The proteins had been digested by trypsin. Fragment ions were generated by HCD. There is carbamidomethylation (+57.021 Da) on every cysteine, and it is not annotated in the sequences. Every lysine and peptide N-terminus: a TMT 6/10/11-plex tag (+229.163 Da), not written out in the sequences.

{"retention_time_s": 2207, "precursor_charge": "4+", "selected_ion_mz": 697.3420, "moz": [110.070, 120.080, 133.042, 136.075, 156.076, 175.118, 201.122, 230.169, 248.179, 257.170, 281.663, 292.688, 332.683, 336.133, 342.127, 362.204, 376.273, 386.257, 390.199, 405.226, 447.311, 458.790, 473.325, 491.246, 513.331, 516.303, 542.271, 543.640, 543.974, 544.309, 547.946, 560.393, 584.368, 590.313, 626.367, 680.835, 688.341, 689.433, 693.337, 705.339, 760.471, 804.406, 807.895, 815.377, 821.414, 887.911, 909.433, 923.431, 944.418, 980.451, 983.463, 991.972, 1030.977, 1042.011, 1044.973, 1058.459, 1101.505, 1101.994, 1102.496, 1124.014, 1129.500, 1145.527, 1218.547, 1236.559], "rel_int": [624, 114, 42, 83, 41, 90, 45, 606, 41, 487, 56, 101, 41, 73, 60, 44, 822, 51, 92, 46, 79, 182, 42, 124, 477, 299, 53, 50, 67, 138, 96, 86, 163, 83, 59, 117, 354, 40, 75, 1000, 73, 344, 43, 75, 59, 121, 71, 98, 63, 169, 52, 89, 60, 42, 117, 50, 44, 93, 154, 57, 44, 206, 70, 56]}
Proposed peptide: CTVDVPEDLREACANENAHK
Probability correct: 0.99
Not ruled out: none in contention
Mods: only the fixed ones | Molecular formula: C109[13C]8H190N32[15N]2O40S2 | Theoretical neutral mass: 2785.3529 Da | Precursor mass error: -5.0 ppm | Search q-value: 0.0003 | Neutral mass: 2785.339 Da | Residues the ladder does not order: P6-D8, L9-A12
Matched peaks:
110.07 immonium H
133.04 immonium C(cam)
201.12 internal-TV
230.17 whole tag
257.17 y2(2+)
292.69 y3(2+)
342.13 internal-PED
362.20 a1
376.27 y1
390.20 b1
405.23 y5-H2O(2+)
491.25 b2
513.33 y2
547.95 y12(3+)
584.37 y3
590.31 b3
705.34 b4
804.41 b5
807.90 b12(2+)
821.41 y12(2+)
887.91 b13(2+)
923.43 b14(2+)
980.45 b15(2+)
983.46 y15-NH3(2+)
991.97 y15(2+)
1044.97 b16(2+)
1101.99 b17(2+)
1102.50 b17(2+) iso1
1145.53 b8